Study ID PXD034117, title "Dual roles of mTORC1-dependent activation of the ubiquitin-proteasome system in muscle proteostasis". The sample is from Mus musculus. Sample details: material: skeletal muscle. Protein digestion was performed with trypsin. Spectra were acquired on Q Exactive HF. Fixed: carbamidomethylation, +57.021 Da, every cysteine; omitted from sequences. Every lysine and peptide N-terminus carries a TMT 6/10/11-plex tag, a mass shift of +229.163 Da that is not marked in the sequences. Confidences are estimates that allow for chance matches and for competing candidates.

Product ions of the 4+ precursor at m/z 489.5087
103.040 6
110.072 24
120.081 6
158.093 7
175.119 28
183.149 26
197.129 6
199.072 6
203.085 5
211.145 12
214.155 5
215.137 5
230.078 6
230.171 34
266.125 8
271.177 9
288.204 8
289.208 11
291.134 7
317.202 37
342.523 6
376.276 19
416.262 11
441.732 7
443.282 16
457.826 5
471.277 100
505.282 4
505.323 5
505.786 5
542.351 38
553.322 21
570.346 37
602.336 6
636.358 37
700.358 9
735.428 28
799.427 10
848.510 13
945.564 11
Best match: SPGVM(ox)DNPLVM(ox)HQLR (0.99)
Modifications: oxidation on M5 and oxidation on M11; Theoretical neutral mass: 1953.9967 Da; Precursor mass error: +4.6 ppm; Backbone bonds with an ion: 10 of 14; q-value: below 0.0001; Protein match: Myosin-7 (Myh7, Q91Z83); Residues: 680-694; Neutral mass: 1954.006 Da; Order taken from the database: P2-G3, M5-N7, P8-L9
Assignments: b3 = 471.277 | a4 = 542.351 | b1 = 317.202 | b4 = 570.346 | y5-CH4SO = 636.358 | tag ion = 230.171 | y1 = 175.119 | y6-CH4SO = 735.428 | internal-PL-CO = 183.149 | Imm-H = 110.072 | y4 = 553.322 | a3 = 443.282 | y7-CH4SO = 848.510 | internal-PL = 211.145 | y3 = 416.262 | a1 = 289.208 | y8-CH4SO = 945.564 | y6 = 799.427 | y2-NH3 = 271.177 | y5 = 700.358 | internal-HQ = 266.125 | y2 = 288.204 | y1-NH3 = 158.093 | internal-DN = 230.078 | y8^2 = 505.282